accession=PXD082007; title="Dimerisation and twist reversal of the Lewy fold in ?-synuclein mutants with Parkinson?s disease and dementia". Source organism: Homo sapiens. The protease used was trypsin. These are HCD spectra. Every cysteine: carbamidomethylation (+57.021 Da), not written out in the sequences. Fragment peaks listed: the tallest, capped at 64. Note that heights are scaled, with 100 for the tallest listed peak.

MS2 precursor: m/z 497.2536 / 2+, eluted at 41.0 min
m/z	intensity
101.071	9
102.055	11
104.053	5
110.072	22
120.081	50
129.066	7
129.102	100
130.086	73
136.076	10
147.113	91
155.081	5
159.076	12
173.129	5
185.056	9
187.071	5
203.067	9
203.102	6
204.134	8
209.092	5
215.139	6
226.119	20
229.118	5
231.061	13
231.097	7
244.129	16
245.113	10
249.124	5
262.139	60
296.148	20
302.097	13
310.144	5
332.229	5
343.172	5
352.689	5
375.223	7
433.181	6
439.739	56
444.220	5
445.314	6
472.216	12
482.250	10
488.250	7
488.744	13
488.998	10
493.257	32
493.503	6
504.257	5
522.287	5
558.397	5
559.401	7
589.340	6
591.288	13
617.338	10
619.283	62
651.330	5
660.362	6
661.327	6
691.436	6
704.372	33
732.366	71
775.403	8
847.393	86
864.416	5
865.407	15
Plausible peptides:
#1 DAREFIDK | weak, 50%
#2 DAREFLDK | weak, 50%
The I/L forms fit the peaks equally well.
Neutral mass: 992.493 Da
What each peak is for the leading candidate: [(102.055, "imm. E"), (120.081, "imm. F"), (129.102, "y1-18"), (130.086, "y1-17"), (147.113, "y1"), (159.076, "a2"), (187.071, "b2"), (229.118, "internal-ID"), (244.129, "y2-18"), (245.113, "y2-17"), (262.139, "y2"), (310.144, "b5^2+"), (343.172, "b3"), (375.223, "y3"), (439.739, "y7^2+"), (444.220, "a4"), (472.216, "b4"), (488.250, "precursor-18^2+"), (488.744, "precursor-17^2+"), (504.257, "internal-AREF"), (522.287, "y4"), (591.288, "a5"), (619.283, "b5"), (651.330, "y5"), (704.372, "a6"), (732.366, "b6"), (847.393, "b7")]
Likely co-fragmented peptide: DDAMLLKGK [z=2] - y2 204.134, b2 231.061, b3 302.097, y3 332.229, y4 445.314, y5 558.397